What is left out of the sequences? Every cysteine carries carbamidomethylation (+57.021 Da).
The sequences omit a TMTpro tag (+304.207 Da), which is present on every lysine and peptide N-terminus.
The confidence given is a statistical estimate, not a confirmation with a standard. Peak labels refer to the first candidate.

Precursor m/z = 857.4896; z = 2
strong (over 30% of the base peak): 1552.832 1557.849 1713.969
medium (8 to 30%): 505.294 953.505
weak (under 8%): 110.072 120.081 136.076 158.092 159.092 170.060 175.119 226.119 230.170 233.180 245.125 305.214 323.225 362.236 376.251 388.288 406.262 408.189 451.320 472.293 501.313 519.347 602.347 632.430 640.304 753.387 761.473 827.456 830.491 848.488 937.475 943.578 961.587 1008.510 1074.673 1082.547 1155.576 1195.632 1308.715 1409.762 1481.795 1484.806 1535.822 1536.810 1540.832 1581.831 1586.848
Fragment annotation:
y1 +R 175.12
y5 640.30
y6 +L 753.39
y8 +SL 953.51
y9 +E 1082.55
y10 +L 1195.63
y11 +I 1308.72
b1 +T 406.26
b2 +I 519.35
b3 +L 632.43
b4 +E 761.47
b6 +SL 961.59
b7 +L 1074.67
y1-NH3 158.09
y2-NH3 245.13
y3-NH3 408.19
b5-H2O 830.49
b6-H2O 943.58
p-H2O^2 848.49
p 1713.97
imm(Y) 136.08
whole tag 305.21
Assignment: TILESLLSQYSR (99%)
Modifications: only the fixed ones
Share of listed intensity explained: 47%
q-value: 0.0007
Species: Python bivittatus
Precursor neutral mass: 1712.965 Da

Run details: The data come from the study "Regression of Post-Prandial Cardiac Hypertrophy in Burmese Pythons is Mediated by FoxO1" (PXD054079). Derived from Python bivittatus. Conditions of this sample: material: heart ventricle tissue; mixed: pooled feeding timepoints (TMT multiplex). Peptides were generated by digestion with trypsin. Analysis was carried out on Q Exactive HF-X. Fragment m/z values are singly charged equivalents where a charge could be assigned, and as recorded otherwise.